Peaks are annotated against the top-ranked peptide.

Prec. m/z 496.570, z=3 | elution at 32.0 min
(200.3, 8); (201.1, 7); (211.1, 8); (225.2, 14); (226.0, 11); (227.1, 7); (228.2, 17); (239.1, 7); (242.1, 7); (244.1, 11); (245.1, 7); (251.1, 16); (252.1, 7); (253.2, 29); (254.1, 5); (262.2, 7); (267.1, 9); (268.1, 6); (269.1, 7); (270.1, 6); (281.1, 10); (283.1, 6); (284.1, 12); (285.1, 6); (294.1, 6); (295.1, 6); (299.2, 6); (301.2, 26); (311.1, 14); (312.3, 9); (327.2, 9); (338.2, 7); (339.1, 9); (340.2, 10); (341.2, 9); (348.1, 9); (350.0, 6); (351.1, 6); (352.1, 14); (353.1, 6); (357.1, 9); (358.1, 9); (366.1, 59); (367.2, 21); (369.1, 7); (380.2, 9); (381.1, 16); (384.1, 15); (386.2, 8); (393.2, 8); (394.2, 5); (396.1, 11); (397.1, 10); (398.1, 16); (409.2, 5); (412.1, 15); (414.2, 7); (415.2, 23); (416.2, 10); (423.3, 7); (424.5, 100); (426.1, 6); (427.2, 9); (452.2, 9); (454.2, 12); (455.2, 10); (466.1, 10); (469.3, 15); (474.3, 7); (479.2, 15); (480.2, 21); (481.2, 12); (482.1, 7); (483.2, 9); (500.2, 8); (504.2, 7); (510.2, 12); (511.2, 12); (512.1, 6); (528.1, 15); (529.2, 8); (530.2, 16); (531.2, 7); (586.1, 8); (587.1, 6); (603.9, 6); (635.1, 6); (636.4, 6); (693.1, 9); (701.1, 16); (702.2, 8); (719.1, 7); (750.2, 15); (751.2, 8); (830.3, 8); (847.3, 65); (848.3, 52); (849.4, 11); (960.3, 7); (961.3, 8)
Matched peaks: y2-H2O at 244.1, y2 at 262.2, b3 at 301.2, y3 at 393.2, b8^2 or b4-NH3 at 398.1, b4 at 415.2, y7^2 at 424.5, b5-H2O at 510.2, b5-NH3 at 511.2, b5 at 528.1, y4 at 530.2, y4 13C at 531.2, y5 at 693.1, y6 at 750.2, y6 13C at 751.2, y7 at 847.3, y8 at 960.3
Plausible peptides:
* NGENILPGYHMDK 0.99
Formula: C64H98N18O21S | Calculated mass: 1486.6875 Da | Intensity explained: 29% | Cleavages seen: 9 of 12 | From protein: Uncharacterized protein YyaQ (yyaQ, P37507) | Location: 77-89 | Taxon: Bacillus subtilis

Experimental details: Biological source: Bacillus subtilis subsp. subtilis NCIB 3610 = ATCC 6051 = DSM 10. Recorded for this sample: strain: NCIB 3610; material: pellicle biofilm cells; time: 28 h. Cleaved with trypsin. Precursors were fragmented using HCD. Low-resolution MS/MS; allow 0.5 m/z on fragment masses.